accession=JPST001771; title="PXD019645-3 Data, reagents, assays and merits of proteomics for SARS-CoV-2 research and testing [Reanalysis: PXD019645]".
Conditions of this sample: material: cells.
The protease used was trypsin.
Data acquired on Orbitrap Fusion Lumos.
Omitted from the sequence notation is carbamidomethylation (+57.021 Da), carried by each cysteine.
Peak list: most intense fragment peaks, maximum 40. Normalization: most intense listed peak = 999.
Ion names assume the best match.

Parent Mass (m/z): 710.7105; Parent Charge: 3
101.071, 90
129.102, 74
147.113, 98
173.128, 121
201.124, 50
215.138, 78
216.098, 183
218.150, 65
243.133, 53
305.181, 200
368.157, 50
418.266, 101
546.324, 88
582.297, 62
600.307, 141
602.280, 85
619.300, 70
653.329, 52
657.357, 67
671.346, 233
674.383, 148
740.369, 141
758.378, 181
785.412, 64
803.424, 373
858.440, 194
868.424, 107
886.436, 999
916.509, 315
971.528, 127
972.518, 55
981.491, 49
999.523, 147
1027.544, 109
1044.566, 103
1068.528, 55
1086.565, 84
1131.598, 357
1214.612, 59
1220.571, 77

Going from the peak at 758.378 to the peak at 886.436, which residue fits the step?
The residue matching the gap of 128.058 is glutamine (Q), residue mass 128.059.

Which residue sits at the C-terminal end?
Lysine, i.e. K.

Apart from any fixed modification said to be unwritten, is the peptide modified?
No modifications to list.

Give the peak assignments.
y1 +K (147.113) | y2 +A (218.150) | y3 +S (305.181) | y4 +L (418.266) | y5 +Q (546.324) | y6 +Q (674.383) | y7 +E (803.424) | y8 +L (916.509) | y9 +Q (1044.566) | y10 +S (1131.598) | b5 (600.307) | b6 +A (671.346) | b7 +S (758.378) | b8 +Q (886.436) | b9 +I (999.523) | b11 +SQ (1214.612) | y1-H2O (129.102) | y2-NH3 (201.124) | y6-NH3 (657.357) | y7-H2O (785.412) | y9-NH3 (1027.544) | b5-H2O (582.297) | b7-H2O (740.369) | b8-H2O (868.424) | a8 (858.440) | a9 (971.528) | int. LE-CO (215.138) | int. SQ (216.098) | int. LE (243.133) | imm. Q (101.071)

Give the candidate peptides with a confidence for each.
LRENSASQISQLEQQLSAK
Probability: 99%

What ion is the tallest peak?
m/z 886.436 = b8; the first 8 residues (LRENSASQ), charge 1+.

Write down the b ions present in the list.
b5, b6, b7, b8, b9 and b11.

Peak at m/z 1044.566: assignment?
mz=1044.566; ion=y9; description=the last 9 residues (QLEQQLSAK), charge 1+

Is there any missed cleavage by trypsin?
1 altogether: after R2.